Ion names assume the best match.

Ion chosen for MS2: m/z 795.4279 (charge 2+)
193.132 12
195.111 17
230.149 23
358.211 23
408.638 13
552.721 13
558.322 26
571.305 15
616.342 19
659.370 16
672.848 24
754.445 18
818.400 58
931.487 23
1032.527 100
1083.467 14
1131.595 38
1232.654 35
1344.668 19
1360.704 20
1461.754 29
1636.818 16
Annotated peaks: 616.342 [y6], 818.400 [y8 +SD], 931.487 [y9 +I], 1032.527 [y10 +T], 1131.595 [y11 +V], 1232.654 [y12 +T], 1360.704 [y13 +Q], 1461.754 [y14 +T], 230.149 [b2 +KT], 358.211 [b3 +Q], 558.322 [b5 +TV], 659.370 [b6 +T], 1344.668 [b13], 672.848 [b13²⁺], 754.445 [b7-H2O], 571.305 [b11-H2O²⁺]
Leading candidate: KTQTVTISDNANAVK [99%]
Formula: C66H116N20O25; Calculated monoisotopic mass: 1588.8420 Da; Neutral mass: 1588.841 Da; Specificity: one end was not made by the enzyme; Residues the ladder does not order: S8-D9, N10-A13, V14-K15

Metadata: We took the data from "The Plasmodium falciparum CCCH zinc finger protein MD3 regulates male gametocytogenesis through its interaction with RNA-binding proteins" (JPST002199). Digestion was done with trypsin. Fragmentation = HCD.